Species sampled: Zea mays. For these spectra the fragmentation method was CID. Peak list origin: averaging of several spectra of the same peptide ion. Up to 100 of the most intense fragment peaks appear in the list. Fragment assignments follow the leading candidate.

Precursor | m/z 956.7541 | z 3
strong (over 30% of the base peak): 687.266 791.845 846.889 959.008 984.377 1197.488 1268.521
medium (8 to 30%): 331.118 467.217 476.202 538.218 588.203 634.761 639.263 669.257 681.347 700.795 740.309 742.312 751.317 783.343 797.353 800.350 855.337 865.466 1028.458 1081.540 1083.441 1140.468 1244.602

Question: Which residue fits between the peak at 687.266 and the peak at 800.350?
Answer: The observed gap, 113.084, agrees with the residue mass of leucine or isoleucine (L/I), 113.084.

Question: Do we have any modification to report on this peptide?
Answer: Reportable modification: yes; carbamidomethylation on C6.

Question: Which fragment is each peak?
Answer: b4 331.118, y4 476.202, b6 588.203, y12^2 634.761, y5 639.263, b7-H2O 669.257, b7 687.266, y6 740.309, y16-NH3^2 797.353, b8 800.350, y7 855.337, y8 984.377, b10 1028.458, y9 1083.441, y10 1140.468, y11 1197.488, y12 1268.521

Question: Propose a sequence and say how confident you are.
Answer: GSDAPC(cam)VLDLDDAATVAGGVEDTYGEDR (99%)